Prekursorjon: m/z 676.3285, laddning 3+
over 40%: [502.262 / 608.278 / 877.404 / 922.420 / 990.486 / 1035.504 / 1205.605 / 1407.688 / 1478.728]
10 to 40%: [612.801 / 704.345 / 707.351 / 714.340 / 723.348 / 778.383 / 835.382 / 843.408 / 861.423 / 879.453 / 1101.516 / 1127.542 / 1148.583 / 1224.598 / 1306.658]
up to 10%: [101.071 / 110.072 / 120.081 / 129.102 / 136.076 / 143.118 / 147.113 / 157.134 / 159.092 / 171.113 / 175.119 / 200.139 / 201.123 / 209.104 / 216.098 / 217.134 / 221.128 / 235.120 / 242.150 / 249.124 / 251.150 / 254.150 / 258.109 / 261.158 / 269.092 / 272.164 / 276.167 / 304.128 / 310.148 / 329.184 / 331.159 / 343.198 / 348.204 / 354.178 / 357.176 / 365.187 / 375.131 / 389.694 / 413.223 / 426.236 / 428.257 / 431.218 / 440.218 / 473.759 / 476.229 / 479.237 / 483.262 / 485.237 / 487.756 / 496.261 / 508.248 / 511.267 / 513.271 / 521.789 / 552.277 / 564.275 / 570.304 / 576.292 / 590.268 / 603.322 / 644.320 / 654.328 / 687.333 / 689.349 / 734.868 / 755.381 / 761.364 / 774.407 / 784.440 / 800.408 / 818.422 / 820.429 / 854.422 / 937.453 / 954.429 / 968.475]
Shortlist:
  ALQDMPFPHIYPDPETR 0.99
Modifications: none | Monoisotopic mass: 2025.9618 Da | Intensity explained: 31% | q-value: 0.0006 | Protein: histidinol-phosphate transaminase (PPAR00522_LOCUS14040, A0A7S0V7D7) | Observed mass: 2025.964 Da
Ion assignments:
502.26,y_4
877.40,y_7
990.49,y_8
1224.60,y_10
714.34,y_6
612.80,y_10^2
723.35,int PHIYPD
1127.54,y_9
276.17,y_2
175.12,y_1
755.38,int PFPHIY
157.13,a_2
564.28,y_9^2
734.87,y_12^2
120.08,Imm-F
479.24,int PFPH
511.27,int PHIY
136.08,Imm-Y
110.07,Imm-H
101.07,Imm-Q
348.20,int PHI
357.18,int LQD
485.24,y_4-NH3
375.13,int QDM

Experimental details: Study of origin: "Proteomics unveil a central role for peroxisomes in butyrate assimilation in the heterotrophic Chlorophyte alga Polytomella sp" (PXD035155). The origin of the sample is Polytomella sp. SAG 198.80. Conditions of this sample: strain: SAG 198.80; material: cells; medium: HBP medium with butyrate (1 gC/L); time: exponential growth phase. The digesting enzyme was trypsin. Note that the instrument was Q Exactive HF.